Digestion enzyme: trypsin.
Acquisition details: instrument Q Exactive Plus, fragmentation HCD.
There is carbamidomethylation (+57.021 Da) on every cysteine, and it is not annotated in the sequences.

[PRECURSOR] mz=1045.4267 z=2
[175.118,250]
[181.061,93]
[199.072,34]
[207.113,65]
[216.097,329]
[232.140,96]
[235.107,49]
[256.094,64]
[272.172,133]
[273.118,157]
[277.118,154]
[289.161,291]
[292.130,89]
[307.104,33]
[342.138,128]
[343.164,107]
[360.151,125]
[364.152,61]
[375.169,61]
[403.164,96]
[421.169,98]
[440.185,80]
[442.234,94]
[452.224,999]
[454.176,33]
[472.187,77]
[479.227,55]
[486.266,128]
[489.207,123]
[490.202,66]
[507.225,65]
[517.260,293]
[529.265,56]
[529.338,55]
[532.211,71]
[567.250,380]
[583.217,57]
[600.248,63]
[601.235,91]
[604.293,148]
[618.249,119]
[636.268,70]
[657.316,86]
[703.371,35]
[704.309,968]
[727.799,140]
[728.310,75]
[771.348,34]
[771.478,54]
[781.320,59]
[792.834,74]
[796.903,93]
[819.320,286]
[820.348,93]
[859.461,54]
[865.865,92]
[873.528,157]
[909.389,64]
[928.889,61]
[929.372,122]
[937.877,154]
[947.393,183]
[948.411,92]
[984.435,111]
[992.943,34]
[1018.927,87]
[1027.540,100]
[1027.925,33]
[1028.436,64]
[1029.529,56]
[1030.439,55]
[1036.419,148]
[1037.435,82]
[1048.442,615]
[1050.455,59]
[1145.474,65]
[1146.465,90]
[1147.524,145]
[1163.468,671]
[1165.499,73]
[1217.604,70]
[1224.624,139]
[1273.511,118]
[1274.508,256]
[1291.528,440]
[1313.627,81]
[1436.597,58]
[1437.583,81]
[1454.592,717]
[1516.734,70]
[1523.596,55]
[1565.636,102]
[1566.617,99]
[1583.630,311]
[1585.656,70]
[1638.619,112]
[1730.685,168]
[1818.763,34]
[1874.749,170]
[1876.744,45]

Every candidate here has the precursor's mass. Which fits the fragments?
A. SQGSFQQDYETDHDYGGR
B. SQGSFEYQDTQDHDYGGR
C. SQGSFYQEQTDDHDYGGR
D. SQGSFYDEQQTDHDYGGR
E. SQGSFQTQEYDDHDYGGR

B, sequence SQGSFEYQDTQDHDYGGR.

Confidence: 99%
Peak identities: y(4) (452.22), y(6) (704.31), y(12) (1454.59), y(10) (1163.47), y(9) (1048.44), y(11) (1291.53), y(5) (567.25), b(2) (216.10), y(13) (1583.63), y(3) (289.16), y(11)-NH3 (1274.51), y(1) (175.12), y(8) (947.39), y(16) (1874.75), y(14) (1730.69), b(3) (273.12), internal FE (277.12), y(16)(2+) (937.88), precursor-H2O(2+) (1036.42), y(12)(2+) (727.80), b(4)-H2O (342.14), b(4) (360.15), b(5)-H2O (489.21), b(6)-H2O (618.25), y(11)-H2O (1273.51), b(14) (1638.62), y(13)-H2O (1565.64), y(13)-NH3 (1566.62), internal EYQ (421.17), y(2) (232.14), internal YQ (292.13), b(6) (636.27), internal SF-CO (207.11), b(3)-NH3 (256.09), internal SFE (364.15), b(7)-H2O (781.32), b(13) (1523.60), y(9)-H2O (1030.44), internal SF (235.11), b(2)-NH3 (199.07)